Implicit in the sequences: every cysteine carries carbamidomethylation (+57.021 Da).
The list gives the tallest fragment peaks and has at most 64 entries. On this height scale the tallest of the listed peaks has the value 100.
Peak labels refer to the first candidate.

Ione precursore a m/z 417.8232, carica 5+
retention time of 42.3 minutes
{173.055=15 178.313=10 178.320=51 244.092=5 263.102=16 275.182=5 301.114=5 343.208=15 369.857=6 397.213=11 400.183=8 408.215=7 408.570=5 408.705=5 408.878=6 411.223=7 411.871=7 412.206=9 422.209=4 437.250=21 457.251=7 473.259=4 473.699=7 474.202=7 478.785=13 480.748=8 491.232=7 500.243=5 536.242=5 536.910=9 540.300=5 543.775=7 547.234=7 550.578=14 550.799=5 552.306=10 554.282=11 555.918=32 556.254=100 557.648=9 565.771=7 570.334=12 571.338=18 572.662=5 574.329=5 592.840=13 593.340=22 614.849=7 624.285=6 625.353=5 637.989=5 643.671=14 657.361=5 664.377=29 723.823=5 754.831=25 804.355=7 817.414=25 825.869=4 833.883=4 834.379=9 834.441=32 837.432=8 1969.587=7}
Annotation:
* 643.671 = y(16)^3+
* 473.259 = z(4)
* 565.771 = z(9)^2+
* 500.243 = z(12)^3+ +RPD
* 275.182 = c(2) +RT
* 478.785 = c(8)^2+
* 592.840 = c(10)^2+ +DL
* 657.361 = c(11)^2+ +E
Top hit: RTLSLRPDDLEHYKGER
Confidence: 90%
Not ruled out: -
Modified residues: none
Mass error: +1.6 ppm
Intensity explained: 9%
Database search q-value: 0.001
Measured neutral mass: 2084.080 Da
Order not fixed by the main ion series: L3-L5, R6-D8, D9-L10, H12-Y13, K14-R17

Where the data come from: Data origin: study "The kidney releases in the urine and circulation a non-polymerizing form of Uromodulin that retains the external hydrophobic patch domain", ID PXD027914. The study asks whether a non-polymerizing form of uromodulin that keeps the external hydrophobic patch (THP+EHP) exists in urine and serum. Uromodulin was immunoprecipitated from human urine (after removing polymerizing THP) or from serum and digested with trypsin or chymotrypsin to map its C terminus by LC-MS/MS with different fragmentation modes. Digestion: trypsin. Fragmentation was carried out by EThcD.